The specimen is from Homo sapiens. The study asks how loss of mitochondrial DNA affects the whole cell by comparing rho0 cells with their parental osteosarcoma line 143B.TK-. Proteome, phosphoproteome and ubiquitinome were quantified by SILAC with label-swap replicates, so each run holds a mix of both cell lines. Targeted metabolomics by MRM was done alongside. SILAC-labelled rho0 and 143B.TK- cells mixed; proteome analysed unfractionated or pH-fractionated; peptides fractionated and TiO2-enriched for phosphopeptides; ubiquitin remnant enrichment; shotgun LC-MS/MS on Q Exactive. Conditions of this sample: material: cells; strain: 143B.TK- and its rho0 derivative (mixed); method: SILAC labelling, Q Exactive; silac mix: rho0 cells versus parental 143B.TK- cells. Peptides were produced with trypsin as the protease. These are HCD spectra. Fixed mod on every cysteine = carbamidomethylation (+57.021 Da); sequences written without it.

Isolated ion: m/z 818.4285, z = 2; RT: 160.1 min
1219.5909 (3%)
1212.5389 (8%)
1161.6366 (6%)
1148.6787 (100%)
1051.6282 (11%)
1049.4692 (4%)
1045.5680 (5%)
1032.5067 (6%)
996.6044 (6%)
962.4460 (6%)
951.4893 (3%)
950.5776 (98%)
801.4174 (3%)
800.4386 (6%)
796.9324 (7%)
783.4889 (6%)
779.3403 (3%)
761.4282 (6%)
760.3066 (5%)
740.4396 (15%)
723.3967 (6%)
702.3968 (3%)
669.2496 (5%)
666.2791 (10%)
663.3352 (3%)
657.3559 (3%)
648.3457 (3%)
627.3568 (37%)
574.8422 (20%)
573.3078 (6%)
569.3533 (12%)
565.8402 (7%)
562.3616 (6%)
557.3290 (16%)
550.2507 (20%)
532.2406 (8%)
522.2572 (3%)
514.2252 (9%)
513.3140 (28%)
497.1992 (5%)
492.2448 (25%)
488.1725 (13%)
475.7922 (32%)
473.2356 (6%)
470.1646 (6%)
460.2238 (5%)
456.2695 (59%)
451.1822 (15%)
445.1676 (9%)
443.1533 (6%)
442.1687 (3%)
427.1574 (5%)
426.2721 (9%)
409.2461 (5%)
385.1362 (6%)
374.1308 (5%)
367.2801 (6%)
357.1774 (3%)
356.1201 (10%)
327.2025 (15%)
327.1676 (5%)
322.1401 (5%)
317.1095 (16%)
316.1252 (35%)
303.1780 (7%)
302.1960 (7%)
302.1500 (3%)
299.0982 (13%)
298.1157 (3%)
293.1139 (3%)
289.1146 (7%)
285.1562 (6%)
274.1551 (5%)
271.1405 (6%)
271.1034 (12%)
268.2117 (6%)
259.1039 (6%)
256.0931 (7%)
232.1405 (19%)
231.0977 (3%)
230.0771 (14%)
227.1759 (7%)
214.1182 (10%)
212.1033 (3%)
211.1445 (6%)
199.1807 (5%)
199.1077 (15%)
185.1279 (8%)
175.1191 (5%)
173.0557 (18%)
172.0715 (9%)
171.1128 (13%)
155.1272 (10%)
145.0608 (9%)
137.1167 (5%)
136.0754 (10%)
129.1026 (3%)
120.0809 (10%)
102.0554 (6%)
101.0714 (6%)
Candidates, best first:
  [Carbamyl]-EGSGNPTPLINPLAGR, high, 99%
Theoretical neutral mass: 1634.8376 Da
Mass error: +2.9 ppm
Backbone bonds with an ion: 13 of 15
Protein match: CCR4-NOT transcription complex subunit 2 (CNOT2, Q9NZN8)
Location: 240-255
Taxon: Homo sapiens
Neutral mass: 1634.842 Da
Residues whose order the peaks leave open: P8-L9, P12-L13
Peak identities:
  175.12 y1
  232.14 y2
  303.18 y3
  513.31 y5
  627.36 y6
  740.44 y7
  950.58 y9
  475.79 y9 2+
  1051.63 y10
  1148.68 y11
  574.84 y11 2+
  173.06 b1
  230.08 b2
  317.11 b3
  374.13 b4
  488.17 b5
  565.84 y11-H2O 2+
  723.40 y15-H2O 2+
  299.10 b3-H2O
  356.12 b4-H2O
  470.16 b5-H2O
  669.25 b7-NH3
  145.06 a1
  289.11 a3
  171.11 int. PT-CO
  172.07 int. GN
  185.13 int. LA
  199.11 int. PT
  199.18 int. LI-CO
  211.14 int. PL
  212.10 int. NP
  227.18 int. LI
  259.10 int. SGN
  316.13 int. GSGN
  409.25 int. PTPL
  102.06 imm E